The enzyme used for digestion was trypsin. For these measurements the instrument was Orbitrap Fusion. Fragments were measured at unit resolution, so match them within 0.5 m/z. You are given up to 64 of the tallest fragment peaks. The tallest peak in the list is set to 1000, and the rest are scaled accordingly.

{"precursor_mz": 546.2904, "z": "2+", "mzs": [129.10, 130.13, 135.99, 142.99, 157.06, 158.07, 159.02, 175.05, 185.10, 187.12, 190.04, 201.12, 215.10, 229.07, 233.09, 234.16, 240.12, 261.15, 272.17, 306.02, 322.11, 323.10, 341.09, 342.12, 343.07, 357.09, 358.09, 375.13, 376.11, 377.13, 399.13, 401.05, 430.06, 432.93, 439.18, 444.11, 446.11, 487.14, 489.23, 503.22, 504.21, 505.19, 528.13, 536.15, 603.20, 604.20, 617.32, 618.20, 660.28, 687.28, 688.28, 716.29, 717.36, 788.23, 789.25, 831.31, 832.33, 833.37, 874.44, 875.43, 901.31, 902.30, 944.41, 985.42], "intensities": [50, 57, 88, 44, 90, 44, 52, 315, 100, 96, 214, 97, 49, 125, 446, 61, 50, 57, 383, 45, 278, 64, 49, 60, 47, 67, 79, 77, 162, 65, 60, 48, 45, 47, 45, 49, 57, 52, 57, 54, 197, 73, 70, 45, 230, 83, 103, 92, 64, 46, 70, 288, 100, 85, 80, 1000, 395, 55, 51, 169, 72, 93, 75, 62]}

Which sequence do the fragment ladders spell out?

The precursor at m/z 546.2904 with charge 2+ has a neutral mass of 1090.566 Da.

y series (read from the C-terminus; start 19.018, water plus a proton):
y1 175.05: +156.03 = R
y3 375.13: +200.08 = a gap that may be A + E, or L/I + S, or T + V (this step gives no order)
y4 504.21: +129.08 = E
y5 603.20: +98.99 = V
y6 716.29: +113.09 = L/I
y7 831.31: +115.02 = D
y8 944.41: +113.10 = L/I
From the end of the y ladder to the whole peptide (MH+): 147.16 = F

Reading from the N-terminal end, the b series starts at a proton (1.007):
b2 261.15: +260.14 = a gap that may be E + M, or F + L/I, or L/I + M(+15.99), or P + Y (this step gives no order)
b3 376.11: +114.96 = D
b4 489.23: +113.12 = L/I
b(n) 788.23: +299.00 = a gap that may be L/I + W (this step gives no order)
Gap between the last b ion and the whole peptide (MH+, less water): 285.33 = a gap that may be E + R, or V + W (this step gives no order)

b 788.23 plus y 375.13 differs from the neutral mass plus two protons by 70.78 = A
b 788.23 plus y 175.05 differs from the neutral mass plus two protons by 129.30 = E

Peptide matched to the spectrum: FIDLVEAER, computed mass 1090.566 Da. The masses do not tell L from I, so that choice is not read from the ladders.

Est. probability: 99%
Peak assignments:
- 175.05: y1
- 375.13: y3
- 504.21: y4
- 603.20: y5
- 716.29: y6
- 831.31: y7
- 944.41: y8
- 261.15: b2
- 376.11: b3
- 489.23: b4
- 788.23: b7
- 157.06: y1-H2O
- 357.09: y3-H2O
- 487.14: y4-NH3
- 233.09: a2
- 505.19: y4 M+1
- 604.20: y5 M+1
- 832.33: y7 M+1